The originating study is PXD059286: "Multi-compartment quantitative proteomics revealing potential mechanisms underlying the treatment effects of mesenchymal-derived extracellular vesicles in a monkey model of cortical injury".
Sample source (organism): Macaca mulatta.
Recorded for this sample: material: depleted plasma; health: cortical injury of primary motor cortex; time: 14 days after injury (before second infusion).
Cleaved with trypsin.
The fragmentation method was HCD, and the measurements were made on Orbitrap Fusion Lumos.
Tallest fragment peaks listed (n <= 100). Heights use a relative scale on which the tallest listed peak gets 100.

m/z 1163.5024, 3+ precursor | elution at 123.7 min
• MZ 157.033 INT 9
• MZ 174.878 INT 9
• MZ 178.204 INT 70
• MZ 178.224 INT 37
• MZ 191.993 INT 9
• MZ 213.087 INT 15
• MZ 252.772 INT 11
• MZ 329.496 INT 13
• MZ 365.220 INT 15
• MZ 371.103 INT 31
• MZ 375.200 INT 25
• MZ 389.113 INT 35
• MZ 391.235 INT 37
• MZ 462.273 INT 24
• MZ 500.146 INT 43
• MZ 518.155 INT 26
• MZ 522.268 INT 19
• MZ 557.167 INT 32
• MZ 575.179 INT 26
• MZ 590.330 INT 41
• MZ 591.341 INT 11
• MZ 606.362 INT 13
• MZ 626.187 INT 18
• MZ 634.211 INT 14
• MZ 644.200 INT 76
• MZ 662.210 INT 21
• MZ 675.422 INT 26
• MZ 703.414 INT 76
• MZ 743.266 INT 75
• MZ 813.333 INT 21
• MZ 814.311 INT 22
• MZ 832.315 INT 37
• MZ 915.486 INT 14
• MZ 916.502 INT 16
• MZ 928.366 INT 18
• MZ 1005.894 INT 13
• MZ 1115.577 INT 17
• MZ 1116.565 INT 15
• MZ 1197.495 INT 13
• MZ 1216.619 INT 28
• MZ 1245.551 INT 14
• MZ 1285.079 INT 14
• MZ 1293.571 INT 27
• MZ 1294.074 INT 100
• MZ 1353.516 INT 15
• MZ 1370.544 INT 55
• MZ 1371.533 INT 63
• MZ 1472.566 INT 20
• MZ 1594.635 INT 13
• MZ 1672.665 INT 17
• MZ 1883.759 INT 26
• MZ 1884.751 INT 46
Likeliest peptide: C[Pyro-carbamidomethyl]SGTEGSVAAPPPVAQLPDAETPSEEDC[Carbamidomethyl]MFGNGK (very weak, 35%)
Assignments: y4 375.200, y5 522.268, y7 813.333, y8 928.366, y12 1370.544, y17 1883.759, b4 389.113, b5 518.155, b6 575.179, b7 662.210, b9 832.315, b14 1293.571, y12-NH3 1353.516, y24-NH3++ 1285.079, b4-H2O 371.103, b5-H2O 500.146, b6-H2O 557.167, b7-H2O 644.200, b8-H2O 743.266, b9-H2O 814.311, a7 634.211, internal PD 213.087, internal PPVA 365.220, internal PPPV 391.235, internal PPPVA 462.273, internal PPPVAQ 590.330, internal PPVAQL 606.362, y17 iso1 1884.751